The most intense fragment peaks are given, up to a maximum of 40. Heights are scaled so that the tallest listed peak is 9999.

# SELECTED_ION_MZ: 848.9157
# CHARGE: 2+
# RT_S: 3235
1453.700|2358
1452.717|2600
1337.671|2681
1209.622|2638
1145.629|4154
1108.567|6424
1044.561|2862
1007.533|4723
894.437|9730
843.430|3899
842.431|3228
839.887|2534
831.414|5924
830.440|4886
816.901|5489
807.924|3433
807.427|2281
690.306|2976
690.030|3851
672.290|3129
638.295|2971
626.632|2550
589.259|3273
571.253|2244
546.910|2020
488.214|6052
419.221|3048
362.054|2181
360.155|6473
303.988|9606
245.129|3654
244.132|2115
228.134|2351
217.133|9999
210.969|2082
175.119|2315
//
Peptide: PFDQTTISLQM[Oxidation]GTNK (confidence 99%)
Mods: oxidation on M11
Chemical formula: C72H117N19O26S
Explained intensity: 56%
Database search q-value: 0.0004
Assigned peaks: 217.133 [a2] | 244.132 [y2-NH3] | 245.129 [b2] | 360.155 [b3] | 419.221 [y4] | 488.214 [b4] | 571.253 [b5-H2O] | 589.259 [b5] | 672.290 [b6-H2O] | 690.306 [b6] | 830.440 [y8-CH4SO] | 894.437 [y8] | 1007.533 [y9] | 1044.561 [y10-CH4SO] | 1108.567 [y10] | 1209.622 [y11] | 1337.671 [y12] | 1452.717 [y13]

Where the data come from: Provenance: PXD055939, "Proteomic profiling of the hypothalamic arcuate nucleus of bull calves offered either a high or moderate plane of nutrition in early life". The origin of the sample is Bos taurus. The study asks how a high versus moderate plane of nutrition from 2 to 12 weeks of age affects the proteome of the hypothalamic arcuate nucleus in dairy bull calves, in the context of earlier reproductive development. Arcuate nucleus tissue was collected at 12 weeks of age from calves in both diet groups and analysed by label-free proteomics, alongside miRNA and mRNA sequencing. Sample conditions: material: hypothalamic arcuate nucleus. The digest was prepared with trypsin. Peptides were fragmented with HCD and the spectra were recorded on Q Exactive HF.